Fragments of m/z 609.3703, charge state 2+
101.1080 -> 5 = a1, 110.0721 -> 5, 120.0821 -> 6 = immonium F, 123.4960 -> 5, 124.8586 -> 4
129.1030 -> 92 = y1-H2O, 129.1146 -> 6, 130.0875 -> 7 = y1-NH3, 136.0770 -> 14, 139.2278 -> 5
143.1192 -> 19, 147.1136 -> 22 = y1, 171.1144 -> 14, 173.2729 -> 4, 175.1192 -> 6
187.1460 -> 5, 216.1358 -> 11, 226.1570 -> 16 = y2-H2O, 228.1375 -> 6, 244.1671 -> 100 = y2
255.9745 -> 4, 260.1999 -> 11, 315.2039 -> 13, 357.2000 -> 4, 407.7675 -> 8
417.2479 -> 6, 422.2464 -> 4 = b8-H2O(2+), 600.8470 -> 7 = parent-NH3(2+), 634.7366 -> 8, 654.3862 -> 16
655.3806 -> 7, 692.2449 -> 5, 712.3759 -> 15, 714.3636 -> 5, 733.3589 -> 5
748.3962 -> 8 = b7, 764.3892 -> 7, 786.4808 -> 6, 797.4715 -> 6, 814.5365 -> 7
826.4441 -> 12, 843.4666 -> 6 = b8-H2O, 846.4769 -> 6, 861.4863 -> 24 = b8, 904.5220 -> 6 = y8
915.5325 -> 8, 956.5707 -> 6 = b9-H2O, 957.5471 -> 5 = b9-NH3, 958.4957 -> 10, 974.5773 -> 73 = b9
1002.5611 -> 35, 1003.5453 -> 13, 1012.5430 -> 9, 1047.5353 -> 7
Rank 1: KGKDFATLIPK, firm, 99%
Mods: none
Theoretical neutral mass: 1216.7180 Da
Explained intensity: 53%
Backbone bonds with an ion: 5 of 10
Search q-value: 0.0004
Order not fixed by the main ion series: K1-K3, D4-T7

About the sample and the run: Conditions of this sample: material: cells; genotype: wild type; treatment: electron donor: ethanol; dose: 20 mM; medium: sulfate basal medium with cobalt and vitamin B12; time: mid-exponential phase. Cleaved with trypsin. The instrument in this experiment was Orbitrap Exploris 480; ions were fragmented by HCD.